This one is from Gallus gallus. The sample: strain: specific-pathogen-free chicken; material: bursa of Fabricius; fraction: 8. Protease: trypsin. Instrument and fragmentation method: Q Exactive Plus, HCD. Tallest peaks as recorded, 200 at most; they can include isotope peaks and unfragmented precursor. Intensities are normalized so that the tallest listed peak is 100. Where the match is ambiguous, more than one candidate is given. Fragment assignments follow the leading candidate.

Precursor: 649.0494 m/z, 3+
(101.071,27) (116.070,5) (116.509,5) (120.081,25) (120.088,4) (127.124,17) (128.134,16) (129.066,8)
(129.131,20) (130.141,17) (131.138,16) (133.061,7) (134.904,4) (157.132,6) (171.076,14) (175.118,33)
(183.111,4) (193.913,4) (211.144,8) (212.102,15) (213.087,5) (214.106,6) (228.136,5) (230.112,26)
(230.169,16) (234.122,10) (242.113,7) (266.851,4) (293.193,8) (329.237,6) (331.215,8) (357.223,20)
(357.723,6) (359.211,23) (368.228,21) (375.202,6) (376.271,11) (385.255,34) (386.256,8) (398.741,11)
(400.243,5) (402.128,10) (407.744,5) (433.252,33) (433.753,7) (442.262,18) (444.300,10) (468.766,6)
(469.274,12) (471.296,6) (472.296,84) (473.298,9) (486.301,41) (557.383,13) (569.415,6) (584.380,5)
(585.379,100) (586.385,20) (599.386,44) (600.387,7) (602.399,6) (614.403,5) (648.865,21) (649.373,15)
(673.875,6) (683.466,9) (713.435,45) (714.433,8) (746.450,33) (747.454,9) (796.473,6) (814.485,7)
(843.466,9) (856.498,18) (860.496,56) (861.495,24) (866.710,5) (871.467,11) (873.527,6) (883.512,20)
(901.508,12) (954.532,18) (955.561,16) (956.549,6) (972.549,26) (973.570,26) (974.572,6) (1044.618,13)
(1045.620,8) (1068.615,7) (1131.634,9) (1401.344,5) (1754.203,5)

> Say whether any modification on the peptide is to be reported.
Yes, a TMT 6/10/11-plex tag on the N-terminus.

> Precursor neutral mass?
The m/z less the proton mass (1.00728), all multiplied by 3, is 1944.126 Da.

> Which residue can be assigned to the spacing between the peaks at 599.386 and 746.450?
The gap equals 147.064 and corresponds to phenylalanine (F), which has a residue mass of 147.068.

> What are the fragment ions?
175.118 → y1+ +R
385.255 → y3+ +PL
486.301 → y4+ +T
599.386 → y5+ +L
746.450 → y6+ +F
860.496 → y7+ +N
973.570 → y8+ +I
1044.618 → y9+ +A
1131.634 → y10+ +S
359.211 → b1+ +(+229.16)-E
472.296 → b2+ +L
585.379 → b3+ +I
713.435 → b4+ +Q
814.485 → b5+ +T
901.508 → b6+ +S
972.549 → b7+ +A
368.228 → y3-NH3+
469.274 → y4-NH3+
843.466 → y7-NH3+
955.561 → y8-H2O+
956.549 → y8-NH3+
796.473 → b5-H2O+
883.512 → b6-H2O+
954.532 → b7-H2O+
1068.615 → b8-NH3+
331.215 → a1+
444.300 → a2+
557.383 → a3+
211.144 → internal PL
212.102 → internal QT-H2O
230.112 → internal QT
375.202 → internal INF
101.071 → immonium Q
120.081 → immonium F
230.169 → cleaved tag
127.124 → tag reporter
128.134 → tag reporter
129.131 → tag reporter
130.141 → tag reporter
131.138 → tag reporter
386.256 → y3+ isotope
473.298 → b2+ isotope
586.385 → b3+ isotope
600.387 → y5+ isotope
714.433 → b4+ isotope
747.454 → y6+ isotope
861.495 → y7+ isotope
974.572 → y8+ isotope
1045.620 → y9+ isotope

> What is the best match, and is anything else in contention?
(+229.16)-ELIQTSAINFLTPLR
Confidence: almost certain, 99%

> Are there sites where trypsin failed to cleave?
There are none.

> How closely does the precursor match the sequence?
The theoretical m/z is 649.0488, which gives an error of +0.9 ppm.